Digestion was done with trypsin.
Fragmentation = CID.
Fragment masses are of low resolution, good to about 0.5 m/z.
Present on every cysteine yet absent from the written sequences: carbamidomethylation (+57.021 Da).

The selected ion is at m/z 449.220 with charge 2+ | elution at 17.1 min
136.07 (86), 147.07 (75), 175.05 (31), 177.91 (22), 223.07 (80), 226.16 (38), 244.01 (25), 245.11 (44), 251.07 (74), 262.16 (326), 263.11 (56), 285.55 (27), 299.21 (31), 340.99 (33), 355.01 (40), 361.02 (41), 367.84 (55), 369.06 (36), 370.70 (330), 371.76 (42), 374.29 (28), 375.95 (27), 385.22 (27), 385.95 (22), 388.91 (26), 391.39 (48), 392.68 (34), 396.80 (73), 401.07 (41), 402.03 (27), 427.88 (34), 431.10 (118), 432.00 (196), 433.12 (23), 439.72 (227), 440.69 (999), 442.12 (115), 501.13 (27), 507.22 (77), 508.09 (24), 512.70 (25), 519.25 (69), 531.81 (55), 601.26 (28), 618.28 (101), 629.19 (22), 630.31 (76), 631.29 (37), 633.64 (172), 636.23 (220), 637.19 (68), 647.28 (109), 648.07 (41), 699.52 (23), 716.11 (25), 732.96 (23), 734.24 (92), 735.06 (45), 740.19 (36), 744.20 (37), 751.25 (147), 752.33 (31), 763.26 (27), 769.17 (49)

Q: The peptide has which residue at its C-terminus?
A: K = lysine.

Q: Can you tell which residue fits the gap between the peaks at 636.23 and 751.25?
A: Observed 115.02, residue mass 115.03, matched to aspartate (D).

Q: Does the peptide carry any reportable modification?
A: No modifications to list.

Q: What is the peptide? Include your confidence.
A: YSQKEDK
Confidence in the match: high

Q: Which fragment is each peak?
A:
y1	147.07
a2	223.07
b2	251.07
y2	262.16
b3-H2O	361.02
b4	507.22
b4 iso1	508.09
y4	519.25
b5-H2O	618.28
y5-NH3	630.31
y5-NH3 iso1	631.29
b5	636.23
b5 iso1	637.19
y5	647.28
y6 or b6-NH3	734.24
b6	751.25
b6 iso1	752.33

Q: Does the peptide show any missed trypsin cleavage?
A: Missed after K4; count 1.

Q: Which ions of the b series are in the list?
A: b2, b4, b5 and b6.

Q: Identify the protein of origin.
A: Tropomyosin alpha-3 chain (Tpm3, P21107), residues 215 to 221; it is shared, with other genes numbering 2.